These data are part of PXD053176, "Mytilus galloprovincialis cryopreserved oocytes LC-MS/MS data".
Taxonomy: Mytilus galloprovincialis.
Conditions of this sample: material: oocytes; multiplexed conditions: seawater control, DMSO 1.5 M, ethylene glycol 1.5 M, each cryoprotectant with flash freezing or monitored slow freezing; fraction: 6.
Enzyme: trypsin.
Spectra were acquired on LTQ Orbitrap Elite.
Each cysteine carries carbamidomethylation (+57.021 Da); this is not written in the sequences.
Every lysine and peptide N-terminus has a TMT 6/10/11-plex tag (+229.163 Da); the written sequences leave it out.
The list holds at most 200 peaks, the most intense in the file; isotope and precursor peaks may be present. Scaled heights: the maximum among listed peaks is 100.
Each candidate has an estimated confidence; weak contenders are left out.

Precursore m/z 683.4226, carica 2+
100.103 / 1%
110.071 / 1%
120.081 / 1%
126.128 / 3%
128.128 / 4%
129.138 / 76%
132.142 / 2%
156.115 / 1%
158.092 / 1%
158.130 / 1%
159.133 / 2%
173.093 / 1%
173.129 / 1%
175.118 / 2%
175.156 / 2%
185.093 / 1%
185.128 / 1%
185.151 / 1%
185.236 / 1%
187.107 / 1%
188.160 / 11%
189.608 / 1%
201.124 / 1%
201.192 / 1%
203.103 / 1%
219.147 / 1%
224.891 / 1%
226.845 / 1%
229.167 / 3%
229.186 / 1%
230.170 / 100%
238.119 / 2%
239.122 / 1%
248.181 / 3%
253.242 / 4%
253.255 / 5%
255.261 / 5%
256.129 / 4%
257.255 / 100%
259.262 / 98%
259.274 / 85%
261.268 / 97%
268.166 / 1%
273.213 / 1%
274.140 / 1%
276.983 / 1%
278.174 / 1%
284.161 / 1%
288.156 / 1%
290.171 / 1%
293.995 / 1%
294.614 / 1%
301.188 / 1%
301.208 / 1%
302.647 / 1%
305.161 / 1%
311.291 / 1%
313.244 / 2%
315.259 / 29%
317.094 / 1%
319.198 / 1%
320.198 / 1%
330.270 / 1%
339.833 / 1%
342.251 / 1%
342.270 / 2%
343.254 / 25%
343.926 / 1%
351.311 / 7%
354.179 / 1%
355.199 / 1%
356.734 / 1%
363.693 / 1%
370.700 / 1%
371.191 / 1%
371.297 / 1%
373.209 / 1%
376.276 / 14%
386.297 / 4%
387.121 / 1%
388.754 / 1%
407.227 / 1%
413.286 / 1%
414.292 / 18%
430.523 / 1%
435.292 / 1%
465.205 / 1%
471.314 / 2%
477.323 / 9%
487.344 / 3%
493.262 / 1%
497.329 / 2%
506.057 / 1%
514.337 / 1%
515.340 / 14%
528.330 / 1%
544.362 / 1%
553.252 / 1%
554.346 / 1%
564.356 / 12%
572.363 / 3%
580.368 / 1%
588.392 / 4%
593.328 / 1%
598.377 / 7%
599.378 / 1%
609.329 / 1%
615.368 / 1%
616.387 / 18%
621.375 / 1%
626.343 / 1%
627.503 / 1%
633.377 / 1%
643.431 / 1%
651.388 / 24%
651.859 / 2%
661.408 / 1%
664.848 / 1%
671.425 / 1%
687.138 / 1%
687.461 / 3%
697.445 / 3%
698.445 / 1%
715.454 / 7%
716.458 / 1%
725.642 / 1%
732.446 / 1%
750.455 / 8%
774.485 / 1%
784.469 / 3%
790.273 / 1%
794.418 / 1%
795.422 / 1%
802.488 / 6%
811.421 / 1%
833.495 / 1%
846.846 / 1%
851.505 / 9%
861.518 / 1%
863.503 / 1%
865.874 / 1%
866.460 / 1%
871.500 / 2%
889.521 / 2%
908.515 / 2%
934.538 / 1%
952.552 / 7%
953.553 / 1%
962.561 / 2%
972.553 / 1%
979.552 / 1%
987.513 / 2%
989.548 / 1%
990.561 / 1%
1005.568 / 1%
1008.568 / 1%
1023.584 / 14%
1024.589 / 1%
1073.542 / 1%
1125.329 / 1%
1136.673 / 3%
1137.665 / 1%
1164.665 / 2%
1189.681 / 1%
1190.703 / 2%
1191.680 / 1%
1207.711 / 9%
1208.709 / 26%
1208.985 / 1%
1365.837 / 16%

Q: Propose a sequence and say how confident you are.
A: IATTVSSTK
Conf.: 99%

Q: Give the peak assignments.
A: 126.13 [reporter ion], 128.13 [reporter ion], 129.14 [reporter ion], 230.17 [cleaved tag], 256.13 [int(ATT-H2O)], 274.14 [int(ATT)], 288.16 [int(TVS)], 315.26 [a1], 343.25 [b1], 373.21 [int(ATTV)], 376.28 [y1], 386.30 [a2], 414.29 [b2], 477.32 [y2], 487.34 [a3], 497.33 [b3-H2O], 515.34 [b3], 564.36 [y3], 588.39 [a4], 598.38 [b4-H2O], 599.38 [b4-H2O isotope], 616.39 [b4], 633.38 [y4-H2O], 651.39 [y4], 687.46 [a5], 697.45 [b5-H2O], 698.45 [b5-H2O isotope], 715.45 [b5], 716.46 [b5 isotope], 732.45 [y5-H2O], 750.46 [y5], 802.49 [b6], 833.50 [y6-H2O], 851.51 [y6], 889.52 [b7], 934.54 [y7-H2O], 952.55 [y7], 953.55 [y7 isotope], 972.55 [b8-H2O], 1023.58 [y8], 1024.59 [y8 isotope], 1365.84 [precursor]

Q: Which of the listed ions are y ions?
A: y1, y2, y3, y4, y5, y6, y7 and y8.

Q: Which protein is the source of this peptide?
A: Lysosome-associated membrane glycoprotein 5 (MGAL_10B004099, A0A8B6HCL9), residues 119 to 127.

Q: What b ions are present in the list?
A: b1, b2, b3, b4, b5, b6 and b7.